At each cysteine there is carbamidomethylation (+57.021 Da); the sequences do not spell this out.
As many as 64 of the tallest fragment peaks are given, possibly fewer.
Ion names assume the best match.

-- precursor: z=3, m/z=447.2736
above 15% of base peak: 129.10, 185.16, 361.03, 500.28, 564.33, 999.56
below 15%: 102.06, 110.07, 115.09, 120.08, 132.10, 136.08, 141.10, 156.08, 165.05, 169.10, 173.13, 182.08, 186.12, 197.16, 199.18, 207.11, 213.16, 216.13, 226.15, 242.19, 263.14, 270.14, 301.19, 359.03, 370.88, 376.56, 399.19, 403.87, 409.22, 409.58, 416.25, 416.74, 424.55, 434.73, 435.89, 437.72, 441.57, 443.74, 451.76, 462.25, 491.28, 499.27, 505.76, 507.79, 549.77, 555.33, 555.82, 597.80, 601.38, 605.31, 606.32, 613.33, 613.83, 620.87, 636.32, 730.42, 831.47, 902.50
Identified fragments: Imm-E (102.06); y1 (132.10); internal PA-28 (141.10); internal PA (169.10); a2 (185.16); internal GK (186.12); b2 (213.16); internal KP (226.15); internal LK (242.19); internal PAT (270.14); y5^2 (301.19); y10^3 (376.56); internal PATE (399.19); y8^2 (451.76); y9-18^2 (491.28); y9^2 (500.28); y10-18^2 (555.33); y10-17^2 (555.82); y10^2 (564.33); y5 (601.38); y11^2 (620.87); y6 (730.42); y7 (831.47); y8 (902.50); y9 (999.56)
First choice: VLKPATEGKQRL
Match probability: 0.99
Other candidates: nothing close
Molecular formula: C59H106N18O17 | Calculated monoisotopic mass: 1338.7983 Da | Error: +0.5 ppm | Explained intensity: 53% | Cleavages seen: 8 of 11 | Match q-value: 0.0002 | Protein match: ATPase family AAA domain-containing protein 3A (ATAD3A, Q9NVI7) | Residues: 493-504 | Organism: Homo sapiens | Precursor neutral mass: 1338.799 Da | Order not shown by the fragments: G8-R11

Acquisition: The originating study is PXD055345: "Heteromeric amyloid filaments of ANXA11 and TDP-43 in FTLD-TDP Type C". This one is from Homo sapiens. Conditions of this sample: material: prefrontal cortex, sarkosyl-insoluble filament extract; clinical group: FTLD-TDP type C; extract: sarkosyl-insoluble, chymotrypsin digest; fraction: 4. Protein digestion was performed with chymotrypsin. Run on Q Exactive Plus, fragmented with HCD.